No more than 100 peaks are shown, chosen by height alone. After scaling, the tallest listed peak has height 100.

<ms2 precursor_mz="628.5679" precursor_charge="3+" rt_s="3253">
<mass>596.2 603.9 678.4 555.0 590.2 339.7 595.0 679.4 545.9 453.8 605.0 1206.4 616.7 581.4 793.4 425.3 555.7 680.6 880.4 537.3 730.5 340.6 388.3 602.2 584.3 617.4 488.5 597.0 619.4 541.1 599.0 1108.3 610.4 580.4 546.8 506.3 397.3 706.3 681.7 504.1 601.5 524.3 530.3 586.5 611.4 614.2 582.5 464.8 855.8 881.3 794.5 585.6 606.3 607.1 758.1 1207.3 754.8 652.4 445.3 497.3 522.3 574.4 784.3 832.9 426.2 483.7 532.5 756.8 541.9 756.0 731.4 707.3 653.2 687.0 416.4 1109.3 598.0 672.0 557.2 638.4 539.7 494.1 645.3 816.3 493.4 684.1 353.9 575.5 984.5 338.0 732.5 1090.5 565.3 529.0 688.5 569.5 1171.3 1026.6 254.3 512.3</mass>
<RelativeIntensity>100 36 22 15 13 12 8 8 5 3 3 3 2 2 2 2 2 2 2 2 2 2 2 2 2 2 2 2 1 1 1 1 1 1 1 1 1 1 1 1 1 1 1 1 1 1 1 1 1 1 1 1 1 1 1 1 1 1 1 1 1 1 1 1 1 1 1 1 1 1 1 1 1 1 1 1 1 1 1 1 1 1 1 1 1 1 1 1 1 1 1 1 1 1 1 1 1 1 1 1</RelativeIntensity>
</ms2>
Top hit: T[Phospho]Y[Phospho]GVPDPSNTGQM[Oxidation]GGAR
Confidence: 40%
Lower-ranked matches: T[Phospho]YGVPDPS[Phospho]NTGQM[Oxidation]GGAR 15%
The site of the modification is ambiguous.
Precursor neutral mass: 1882.682 Da
Fragment matches, assuming the first: y12++ = 603.9, b2 = 425.3, b4 = 581.4, b5 = 678.4, b5++ = 339.7, y12-H2O++ = 595.0, b11-H2O++ = 616.7, p-H3PO4+++ = 596.2, b2 13C = 426.2, b4 13C = 582.5, b5 13C = 679.4

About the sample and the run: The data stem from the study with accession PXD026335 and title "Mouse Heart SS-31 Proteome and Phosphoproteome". Sample origin: Mus musculus. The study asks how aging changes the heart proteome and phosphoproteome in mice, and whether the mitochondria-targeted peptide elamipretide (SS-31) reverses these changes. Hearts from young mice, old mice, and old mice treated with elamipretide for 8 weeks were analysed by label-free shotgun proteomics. Experimental condition: material: heart; extract: phosphopeptide enrichment (Fe-IMAC); method: LTQ Orbitrap Velos, CID ion trap MS/MS. Proteins were digested with trypsin. Peptide fragmentation: CID. Low-resolution MS/MS; allow 0.5 m/z on fragment masses.